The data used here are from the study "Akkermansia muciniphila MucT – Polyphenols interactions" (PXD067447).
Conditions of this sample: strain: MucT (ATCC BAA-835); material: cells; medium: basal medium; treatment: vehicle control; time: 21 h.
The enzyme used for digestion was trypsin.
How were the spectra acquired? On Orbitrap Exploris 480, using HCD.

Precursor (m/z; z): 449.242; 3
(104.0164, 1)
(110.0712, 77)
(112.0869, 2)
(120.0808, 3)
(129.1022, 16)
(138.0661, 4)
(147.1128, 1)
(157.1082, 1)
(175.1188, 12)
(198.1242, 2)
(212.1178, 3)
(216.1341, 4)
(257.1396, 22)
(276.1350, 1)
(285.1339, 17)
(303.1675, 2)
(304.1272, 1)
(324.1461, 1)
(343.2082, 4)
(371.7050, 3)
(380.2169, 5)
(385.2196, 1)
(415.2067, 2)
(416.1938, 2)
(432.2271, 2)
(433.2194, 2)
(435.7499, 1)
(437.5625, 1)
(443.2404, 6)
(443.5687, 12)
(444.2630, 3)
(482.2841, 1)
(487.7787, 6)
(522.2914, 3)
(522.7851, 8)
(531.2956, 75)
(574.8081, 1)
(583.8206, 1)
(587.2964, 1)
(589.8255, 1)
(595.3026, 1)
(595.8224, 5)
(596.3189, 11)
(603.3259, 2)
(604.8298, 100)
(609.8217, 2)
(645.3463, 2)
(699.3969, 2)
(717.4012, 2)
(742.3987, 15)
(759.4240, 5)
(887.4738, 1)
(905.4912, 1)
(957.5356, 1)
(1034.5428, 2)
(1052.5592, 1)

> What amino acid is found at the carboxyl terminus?
That is arginine (R).

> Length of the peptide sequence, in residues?
The peptide has 11 residues.

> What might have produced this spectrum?
HFSSKPYRPAR (0.99)

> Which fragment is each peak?
110.0712 -> immonium H, 112.0869 -> immonium R-NH3, 120.0808 -> immonium F, 157.1082 -> y_1-H2O, 175.1188 -> y_1, 198.1242 -> int(SK-H2O), 216.1341 -> int(SK), 257.1396 -> a_2, 285.1339 -> b_2, 303.1675 -> int(SSK), 343.2082 -> y_3, 371.7050 -> y_6-NH3^2, 380.2169 -> y_6^2, 415.2067 -> b_7-H2O^2, 435.7499 -> y_7-NH3^2, 443.2404 -> parent-H2O^3, 443.5687 -> parent-NH3^3, 444.2630 -> y_7^2, 482.2841 -> y_4-NH3, 487.7787 -> y_8^2, 522.2914 -> y_9-H2O^2, 522.7851 -> y_9-NH3^2, 531.2956 -> y_9^2, 587.2964 -> b_5, 595.8224 -> y_10-H2O^2, 596.3189 -> y_10-NH3^2, 604.8298 -> y_10^2, 645.3463 -> y_5-NH3, 742.3987 -> y_6-NH3, 759.4240 -> y_6

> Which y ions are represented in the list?
y1, y3, y6, y7, y8, y9 and y10.